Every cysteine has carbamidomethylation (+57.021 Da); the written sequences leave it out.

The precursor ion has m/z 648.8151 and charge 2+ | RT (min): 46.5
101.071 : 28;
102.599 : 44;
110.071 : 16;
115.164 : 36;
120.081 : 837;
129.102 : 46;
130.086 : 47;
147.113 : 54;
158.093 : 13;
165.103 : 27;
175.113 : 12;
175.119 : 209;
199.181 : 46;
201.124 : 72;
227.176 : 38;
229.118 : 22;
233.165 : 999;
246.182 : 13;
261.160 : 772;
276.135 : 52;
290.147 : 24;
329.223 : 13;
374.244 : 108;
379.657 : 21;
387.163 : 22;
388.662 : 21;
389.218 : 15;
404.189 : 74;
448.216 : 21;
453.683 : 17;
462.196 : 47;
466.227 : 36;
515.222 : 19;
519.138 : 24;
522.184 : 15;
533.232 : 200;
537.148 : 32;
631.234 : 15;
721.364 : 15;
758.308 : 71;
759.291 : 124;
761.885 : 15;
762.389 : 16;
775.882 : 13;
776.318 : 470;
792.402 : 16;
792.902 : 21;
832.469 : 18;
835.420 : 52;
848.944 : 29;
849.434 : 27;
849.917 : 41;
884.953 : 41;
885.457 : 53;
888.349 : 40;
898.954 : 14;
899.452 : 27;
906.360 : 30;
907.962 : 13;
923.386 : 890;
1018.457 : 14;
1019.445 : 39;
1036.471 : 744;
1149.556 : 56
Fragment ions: {"y1": 175.119, "y2": 290.147, "y3": 404.189, "y4": 533.232, "y6": 776.318, "y6^2": 388.662, "y7": 923.386, "y7^2": 462.196, "y8": 1036.471, "y9": 1149.556, "b2": 261.160, "b3": 374.244, "y1-17": 158.093, "y3-17": 387.163, "y4-18": 515.222, "y5-17": 631.234, "y6-18": 758.308, "y6-17": 759.291, "y6-18^2": 379.657, "y7-17": 906.360, "y7-17^2": 453.683, "y8-18": 1018.457, "y8-17": 1019.445, "a2": 233.165, "int. LL-28": 199.181, "int. LL": 227.176, "int. FQ": 276.135, "int. LFQ": 389.218, "immonium Q": 101.071, "immonium F": 120.081}
Top hit: FLLFQDENDR (99%)
Precursor error: +0.8 ppm; Protein: Hepatic triacylglycerol lipase (Lipc, P27656); Neutral mass: 1295.616 Da; Residues whose order the peaks leave open: Q5-D6

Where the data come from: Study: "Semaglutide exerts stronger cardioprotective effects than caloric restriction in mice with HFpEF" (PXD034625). Sample species: Mus musculus. Experimental condition: material: blood plasma. The digest was prepared with trypsin. Peptides were fragmented with HCD.